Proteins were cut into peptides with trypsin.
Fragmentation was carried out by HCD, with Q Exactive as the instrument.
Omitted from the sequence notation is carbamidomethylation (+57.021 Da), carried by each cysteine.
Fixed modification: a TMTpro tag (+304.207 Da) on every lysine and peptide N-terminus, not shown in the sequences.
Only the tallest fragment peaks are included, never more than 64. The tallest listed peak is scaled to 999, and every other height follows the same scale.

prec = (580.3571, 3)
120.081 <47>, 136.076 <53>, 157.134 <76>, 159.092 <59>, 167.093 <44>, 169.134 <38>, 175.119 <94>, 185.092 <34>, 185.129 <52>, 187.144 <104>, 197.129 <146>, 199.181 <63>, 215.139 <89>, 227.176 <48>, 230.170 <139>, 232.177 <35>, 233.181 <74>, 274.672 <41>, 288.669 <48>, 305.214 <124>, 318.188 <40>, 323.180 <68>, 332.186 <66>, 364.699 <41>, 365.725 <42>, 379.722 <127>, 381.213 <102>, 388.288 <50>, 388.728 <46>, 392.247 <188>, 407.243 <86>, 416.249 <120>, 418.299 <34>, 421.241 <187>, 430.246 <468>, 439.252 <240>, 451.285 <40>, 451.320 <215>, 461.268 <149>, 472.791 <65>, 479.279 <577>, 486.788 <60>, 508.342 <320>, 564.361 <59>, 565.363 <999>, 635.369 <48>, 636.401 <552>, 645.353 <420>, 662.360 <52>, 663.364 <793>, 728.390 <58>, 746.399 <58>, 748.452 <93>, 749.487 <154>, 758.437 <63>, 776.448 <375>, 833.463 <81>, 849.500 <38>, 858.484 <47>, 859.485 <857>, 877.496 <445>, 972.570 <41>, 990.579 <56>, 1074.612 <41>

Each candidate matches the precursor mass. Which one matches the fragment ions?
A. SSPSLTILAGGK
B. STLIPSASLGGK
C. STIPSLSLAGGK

(A)
Series b and y, matched ions: 11 for A, 4 for B and 7 for C.

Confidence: high
Annotation: 157.134 [internal LA-28], 185.092 [internal SP], 185.129 [internal LA], 187.144 [internal LT-28], 197.129 [internal LT-18], 199.181 [internal IL-28], 215.139 [internal LT], 227.176 [internal IL], 274.672 [y3-17(2+)], 305.214 [intact tag], 392.247 [b1], 451.285 [a2], 451.320 [y1], 461.268 [b2-18], 479.279 [b2], 508.342 [y2], 565.363 [y3], 635.369 [a4], 636.401 [y4], 645.353 [b4-18], 663.364 [b4], 748.452 [a5], 749.487 [y5], 758.437 [b5-18], 776.448 [b5], 849.500 [a6], 859.485 [b6-18], 877.496 [b6], 972.570 [b7-18], 990.579 [b7]